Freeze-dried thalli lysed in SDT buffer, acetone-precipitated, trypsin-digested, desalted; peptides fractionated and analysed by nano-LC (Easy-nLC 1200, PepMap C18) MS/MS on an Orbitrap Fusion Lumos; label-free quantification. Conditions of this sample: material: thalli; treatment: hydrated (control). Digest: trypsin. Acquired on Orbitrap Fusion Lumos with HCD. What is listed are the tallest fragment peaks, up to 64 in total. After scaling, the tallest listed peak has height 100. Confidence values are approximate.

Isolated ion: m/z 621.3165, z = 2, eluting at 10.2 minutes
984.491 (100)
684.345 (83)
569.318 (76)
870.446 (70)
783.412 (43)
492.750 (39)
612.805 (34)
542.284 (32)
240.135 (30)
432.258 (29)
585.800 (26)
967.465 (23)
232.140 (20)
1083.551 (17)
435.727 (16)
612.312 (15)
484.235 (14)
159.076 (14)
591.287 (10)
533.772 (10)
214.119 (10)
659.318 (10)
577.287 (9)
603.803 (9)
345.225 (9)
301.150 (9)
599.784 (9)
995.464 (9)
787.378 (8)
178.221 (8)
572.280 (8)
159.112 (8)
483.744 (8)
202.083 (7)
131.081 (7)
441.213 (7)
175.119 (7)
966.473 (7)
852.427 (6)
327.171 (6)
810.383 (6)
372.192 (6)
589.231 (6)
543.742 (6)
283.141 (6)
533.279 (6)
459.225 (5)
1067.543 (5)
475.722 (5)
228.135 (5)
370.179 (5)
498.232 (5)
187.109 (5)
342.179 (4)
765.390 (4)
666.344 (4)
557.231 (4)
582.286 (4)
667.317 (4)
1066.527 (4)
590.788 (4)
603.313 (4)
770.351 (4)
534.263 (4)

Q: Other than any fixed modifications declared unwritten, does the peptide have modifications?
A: No reportable modification.

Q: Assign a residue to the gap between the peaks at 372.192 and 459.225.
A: That is a gap of 87.033, so it matches serine (S) (residue mass 87.032).

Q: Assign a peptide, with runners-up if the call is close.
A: ASVNSVDHSIGR, near certain, 99%

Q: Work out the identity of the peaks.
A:
- y1, 175.119
- y2, 232.140
- y3, 345.225
- y4, 432.258
- y5, 569.318
- y6, 684.345
- y7, 783.412
- y8, 870.446
- y8^2, 435.727
- y9, 984.491
- y9^2, 492.750
- y10, 1083.551
- y10^2, 542.284
- y11^2, 585.800
- b2, 159.076
- b4, 372.192
- b5, 459.225
- b8, 810.383
- b11^2, 534.263
- y6-H2O, 666.344
- y6-NH3, 667.317
- y7-H2O, 765.390
- y8-H2O, 852.427
- y9-H2O, 966.473
- y9-NH3, 967.465
- y9-H2O^2, 483.744
- y9-NH3^2, 484.235
- y10-NH3, 1066.527
- y10-H2O^2, 533.279
- y10-NH3^2, 533.772
- y11-NH3^2, 577.287
- b3-H2O, 240.135
- b5-H2O, 441.213
- a2, 131.081
- precursor-H2O^2, 612.312
- precursor-NH3^2, 612.805
- int. SV-CO, 159.112
- int. SV, 187.109
- int. NS, 202.083
- int. VN, 214.119
- int. SVN-H2O, 283.141
- int. SVN, 301.150

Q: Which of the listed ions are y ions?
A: y1, y2, y3, y4, y5, y6, y7, y8, y9, y10 and y11.